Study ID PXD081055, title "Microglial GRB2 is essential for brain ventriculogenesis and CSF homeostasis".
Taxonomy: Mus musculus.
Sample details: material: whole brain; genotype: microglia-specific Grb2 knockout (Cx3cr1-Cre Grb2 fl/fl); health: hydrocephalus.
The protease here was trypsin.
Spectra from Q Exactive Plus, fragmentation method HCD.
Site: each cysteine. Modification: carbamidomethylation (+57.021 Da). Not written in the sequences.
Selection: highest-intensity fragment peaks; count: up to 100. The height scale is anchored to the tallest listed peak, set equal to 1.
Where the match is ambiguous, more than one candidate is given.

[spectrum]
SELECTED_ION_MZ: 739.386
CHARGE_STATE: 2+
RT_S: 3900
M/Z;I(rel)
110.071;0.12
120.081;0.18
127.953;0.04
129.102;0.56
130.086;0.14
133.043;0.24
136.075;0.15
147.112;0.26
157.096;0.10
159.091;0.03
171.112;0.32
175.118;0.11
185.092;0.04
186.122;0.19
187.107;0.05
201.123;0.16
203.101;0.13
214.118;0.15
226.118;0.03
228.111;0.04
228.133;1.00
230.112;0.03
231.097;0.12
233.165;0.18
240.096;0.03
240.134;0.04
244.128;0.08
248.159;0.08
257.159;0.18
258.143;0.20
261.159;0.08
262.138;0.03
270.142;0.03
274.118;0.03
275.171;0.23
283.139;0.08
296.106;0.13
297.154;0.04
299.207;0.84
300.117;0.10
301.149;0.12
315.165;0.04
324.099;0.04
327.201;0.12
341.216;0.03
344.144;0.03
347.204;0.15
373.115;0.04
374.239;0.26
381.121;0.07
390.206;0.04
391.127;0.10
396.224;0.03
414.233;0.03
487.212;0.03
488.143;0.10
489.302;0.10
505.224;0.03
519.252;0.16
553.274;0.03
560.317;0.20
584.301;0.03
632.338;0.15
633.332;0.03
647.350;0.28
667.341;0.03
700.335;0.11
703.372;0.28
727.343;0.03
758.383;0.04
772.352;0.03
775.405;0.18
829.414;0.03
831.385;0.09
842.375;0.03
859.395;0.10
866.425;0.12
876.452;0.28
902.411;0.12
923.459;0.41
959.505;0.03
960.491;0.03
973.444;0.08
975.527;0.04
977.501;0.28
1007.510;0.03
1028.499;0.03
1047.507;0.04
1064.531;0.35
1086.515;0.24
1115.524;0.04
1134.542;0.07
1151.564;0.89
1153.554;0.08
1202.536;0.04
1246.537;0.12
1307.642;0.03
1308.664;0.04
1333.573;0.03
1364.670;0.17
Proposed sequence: IGGVSSTTQSWVQK, 99%
Intensity explained: 60% | Species: Mus musculus | Specificity: one end was not made by the enzyme | Order taken from the database: none
Annotated peaks:
y1-H2O: 129.10
y1-NH3: 130.09
y1: 147.11
internal-GV: 157.10
imm. W: 159.09
b2: 171.11
internal-TT-H2O: 185.09
internal-VS: 187.11
internal-TT: 203.10
internal-GGV: 214.12
internal-GVS-H2O: 226.12
b3: 228.13
internal-TQ: 230.11
internal-GVS: 244.13
y2-H2O: 257.16
y2-NH3: 258.14
internal-SW: 274.12
y2: 275.17
a4: 299.21
internal-GGVS: 301.15
b4: 327.20
y3: 374.24
b5-H2O: 396.22
b5: 414.23
y4: 560.32
b7-H2O: 584.30
y5: 647.35
y6-NH3: 758.38
y6: 775.41
y7: 876.45
y8: 977.50
y9-NH3: 1047.51
y9: 1064.53
b11-H2O: 1086.52
y10-NH3: 1134.54
y10: 1151.56
y13: 1364.67